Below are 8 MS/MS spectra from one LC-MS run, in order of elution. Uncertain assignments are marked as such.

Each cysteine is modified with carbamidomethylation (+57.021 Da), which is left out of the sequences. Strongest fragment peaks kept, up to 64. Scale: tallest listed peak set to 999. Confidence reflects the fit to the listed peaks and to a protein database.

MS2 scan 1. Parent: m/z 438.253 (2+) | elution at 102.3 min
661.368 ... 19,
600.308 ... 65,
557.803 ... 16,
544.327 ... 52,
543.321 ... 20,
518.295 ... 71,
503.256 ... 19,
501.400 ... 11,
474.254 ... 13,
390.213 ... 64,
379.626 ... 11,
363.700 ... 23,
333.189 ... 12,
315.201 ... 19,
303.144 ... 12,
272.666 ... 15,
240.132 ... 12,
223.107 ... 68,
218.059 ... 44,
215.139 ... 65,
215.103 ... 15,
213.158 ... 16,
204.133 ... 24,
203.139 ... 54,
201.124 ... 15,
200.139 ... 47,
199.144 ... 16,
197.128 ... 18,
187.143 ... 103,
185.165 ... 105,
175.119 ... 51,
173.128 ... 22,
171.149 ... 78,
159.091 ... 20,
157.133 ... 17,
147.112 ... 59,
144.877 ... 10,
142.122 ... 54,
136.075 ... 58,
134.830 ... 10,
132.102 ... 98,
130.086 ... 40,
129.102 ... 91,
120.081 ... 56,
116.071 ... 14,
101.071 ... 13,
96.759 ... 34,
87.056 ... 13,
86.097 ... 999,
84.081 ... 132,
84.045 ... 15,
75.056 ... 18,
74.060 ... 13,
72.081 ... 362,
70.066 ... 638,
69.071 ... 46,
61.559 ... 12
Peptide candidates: not identified

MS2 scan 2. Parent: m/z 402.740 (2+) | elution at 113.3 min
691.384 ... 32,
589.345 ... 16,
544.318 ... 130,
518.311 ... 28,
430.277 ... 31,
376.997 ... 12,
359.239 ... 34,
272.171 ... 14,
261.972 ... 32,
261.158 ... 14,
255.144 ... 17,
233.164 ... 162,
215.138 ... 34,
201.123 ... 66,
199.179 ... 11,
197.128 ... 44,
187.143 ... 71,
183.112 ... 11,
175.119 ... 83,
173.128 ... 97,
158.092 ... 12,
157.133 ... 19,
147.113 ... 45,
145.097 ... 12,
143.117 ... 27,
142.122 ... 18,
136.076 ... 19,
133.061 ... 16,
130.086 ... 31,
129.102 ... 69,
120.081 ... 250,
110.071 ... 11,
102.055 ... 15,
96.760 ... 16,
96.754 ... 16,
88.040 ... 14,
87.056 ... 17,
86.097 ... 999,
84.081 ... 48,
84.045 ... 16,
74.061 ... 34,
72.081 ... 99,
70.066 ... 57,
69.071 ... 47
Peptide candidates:
1. IFNALAR (moderate)
Matched peaks:
175.119 → y1
359.239 → y3
430.277 → y4
544.318 → y5
691.384 → y6
261.158 → b2
158.092 → y1-NH3
233.164 → a2
86.097 → imm. L/I
87.056 → imm. N
120.081 → imm. F

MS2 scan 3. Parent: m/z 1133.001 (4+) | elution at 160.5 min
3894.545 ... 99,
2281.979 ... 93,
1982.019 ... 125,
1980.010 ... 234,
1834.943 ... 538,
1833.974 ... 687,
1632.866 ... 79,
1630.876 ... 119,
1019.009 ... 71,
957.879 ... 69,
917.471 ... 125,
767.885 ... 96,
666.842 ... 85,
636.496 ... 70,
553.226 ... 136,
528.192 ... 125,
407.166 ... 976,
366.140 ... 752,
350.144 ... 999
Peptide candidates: no peptide assigned

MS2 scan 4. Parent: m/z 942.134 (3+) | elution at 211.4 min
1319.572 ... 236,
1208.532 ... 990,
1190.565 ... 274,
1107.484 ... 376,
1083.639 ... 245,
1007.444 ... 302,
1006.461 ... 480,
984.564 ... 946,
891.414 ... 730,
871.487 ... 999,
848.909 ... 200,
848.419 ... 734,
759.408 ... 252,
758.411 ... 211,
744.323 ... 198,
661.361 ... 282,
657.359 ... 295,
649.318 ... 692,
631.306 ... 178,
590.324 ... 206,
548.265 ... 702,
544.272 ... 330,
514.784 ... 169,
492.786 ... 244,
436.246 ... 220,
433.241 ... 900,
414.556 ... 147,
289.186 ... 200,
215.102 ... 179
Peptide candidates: no reliable match

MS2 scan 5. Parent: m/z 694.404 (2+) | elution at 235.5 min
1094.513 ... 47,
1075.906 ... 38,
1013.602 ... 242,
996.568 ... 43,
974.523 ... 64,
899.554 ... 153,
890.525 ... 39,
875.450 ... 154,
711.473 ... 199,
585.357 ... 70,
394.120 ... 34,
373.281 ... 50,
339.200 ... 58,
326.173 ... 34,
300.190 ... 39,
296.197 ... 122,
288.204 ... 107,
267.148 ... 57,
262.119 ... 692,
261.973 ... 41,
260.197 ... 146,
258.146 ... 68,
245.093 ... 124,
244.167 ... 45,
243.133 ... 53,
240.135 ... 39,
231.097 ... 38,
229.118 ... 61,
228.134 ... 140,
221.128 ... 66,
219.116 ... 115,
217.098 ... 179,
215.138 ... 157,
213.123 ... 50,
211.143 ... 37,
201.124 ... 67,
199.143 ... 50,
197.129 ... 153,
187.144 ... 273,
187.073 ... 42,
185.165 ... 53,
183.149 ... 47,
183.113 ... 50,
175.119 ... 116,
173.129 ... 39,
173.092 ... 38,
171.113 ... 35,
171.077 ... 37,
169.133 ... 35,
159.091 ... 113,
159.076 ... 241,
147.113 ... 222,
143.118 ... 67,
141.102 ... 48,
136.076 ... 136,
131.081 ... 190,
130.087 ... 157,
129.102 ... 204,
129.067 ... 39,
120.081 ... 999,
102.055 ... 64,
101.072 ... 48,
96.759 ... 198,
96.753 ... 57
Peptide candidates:
1. FNLNSTPQILIK (high)
PTMs: none | Calculated monoisotopic mass: 1386.7871 Da | Explained intensity: 47% | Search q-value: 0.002 | Source protein: Pre-mRNA-processing factor 17 (TRIADDRAFT_26041, B3RYA4)
Matched peaks:
147.113 → y1
260.197 → y2
373.281 → y3
711.473 → y6
899.554 → y8
1013.602 → y9
262.119 → b2
129.102 → y1-H2O
130.087 → y1-NH3
996.568 → y9-NH3
245.093 → b2-NH3
228.134 → int NL
339.200 → int PQI
101.072 → imm. Q
120.081 → imm. F

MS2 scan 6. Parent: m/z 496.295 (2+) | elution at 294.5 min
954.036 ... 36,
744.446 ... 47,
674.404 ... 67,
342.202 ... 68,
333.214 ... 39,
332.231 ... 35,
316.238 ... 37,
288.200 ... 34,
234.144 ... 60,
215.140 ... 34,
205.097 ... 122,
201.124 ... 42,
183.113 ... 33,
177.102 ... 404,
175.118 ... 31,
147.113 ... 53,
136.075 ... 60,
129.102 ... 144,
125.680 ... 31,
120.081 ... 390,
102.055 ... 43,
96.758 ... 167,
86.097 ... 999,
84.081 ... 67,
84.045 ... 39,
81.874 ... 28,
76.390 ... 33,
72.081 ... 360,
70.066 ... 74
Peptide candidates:
1. GFLDLLVSK (moderate)
Matched peaks:
147.113 → y1
234.144 → y2
333.214 → y3
674.404 → y6
205.097 → b2
129.102 → y1-H2O
215.140 → y4-NH3 2+
177.102 → a2
342.202 → int LDL
72.081 → imm. V
84.081 → imm. K-NH3
86.097 → imm. L/I
120.081 → imm. F

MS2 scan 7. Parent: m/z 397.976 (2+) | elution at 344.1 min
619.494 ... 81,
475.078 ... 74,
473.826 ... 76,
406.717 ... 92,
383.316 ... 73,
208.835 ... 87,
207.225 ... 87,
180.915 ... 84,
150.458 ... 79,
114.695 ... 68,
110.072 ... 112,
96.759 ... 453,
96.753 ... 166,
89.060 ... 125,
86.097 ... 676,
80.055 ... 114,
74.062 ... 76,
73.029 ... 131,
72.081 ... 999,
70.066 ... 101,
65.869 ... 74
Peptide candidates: not identified

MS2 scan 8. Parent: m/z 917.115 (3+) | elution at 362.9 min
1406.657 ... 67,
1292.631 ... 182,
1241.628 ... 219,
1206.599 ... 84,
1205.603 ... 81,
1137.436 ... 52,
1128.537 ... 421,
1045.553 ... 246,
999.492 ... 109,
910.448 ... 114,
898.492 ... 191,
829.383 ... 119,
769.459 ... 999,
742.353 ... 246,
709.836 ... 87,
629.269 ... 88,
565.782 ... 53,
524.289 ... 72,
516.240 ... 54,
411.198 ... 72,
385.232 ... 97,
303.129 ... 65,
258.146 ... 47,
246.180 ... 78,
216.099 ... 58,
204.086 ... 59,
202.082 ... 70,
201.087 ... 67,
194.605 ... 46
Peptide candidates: not identified

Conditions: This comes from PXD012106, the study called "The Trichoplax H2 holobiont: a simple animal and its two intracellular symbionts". Taxon: Trichoplax sp. H2. The sample: material: whole animals. Digestion: trypsin. Instrument: Q Exactive, HCD.